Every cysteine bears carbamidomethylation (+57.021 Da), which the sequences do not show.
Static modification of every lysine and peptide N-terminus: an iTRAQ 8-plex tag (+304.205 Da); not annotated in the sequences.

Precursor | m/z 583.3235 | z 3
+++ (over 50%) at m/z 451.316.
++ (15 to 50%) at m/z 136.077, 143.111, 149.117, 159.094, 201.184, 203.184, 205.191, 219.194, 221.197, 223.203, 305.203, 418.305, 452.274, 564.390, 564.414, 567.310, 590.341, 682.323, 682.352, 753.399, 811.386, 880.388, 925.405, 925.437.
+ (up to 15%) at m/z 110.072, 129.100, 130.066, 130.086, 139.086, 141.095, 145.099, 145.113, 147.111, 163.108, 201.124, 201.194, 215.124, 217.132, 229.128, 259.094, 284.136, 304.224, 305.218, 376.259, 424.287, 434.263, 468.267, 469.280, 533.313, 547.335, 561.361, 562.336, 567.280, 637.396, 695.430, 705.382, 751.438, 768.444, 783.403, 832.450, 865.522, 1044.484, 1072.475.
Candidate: DM(ox)ELMLPFK (confidence 0.80)
Peak labels:
- y1 +K, 451.316
- y3 +PF, 695.430
- b2 +DM(ox), 567.280

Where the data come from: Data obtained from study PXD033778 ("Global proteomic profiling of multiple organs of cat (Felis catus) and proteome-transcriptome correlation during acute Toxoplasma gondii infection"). Organism: Felis catus. Conditions of this sample: time: 7 days post-infection. The protein sample was treated with trypsin for digestion. Acquired on TripleTOF 5600.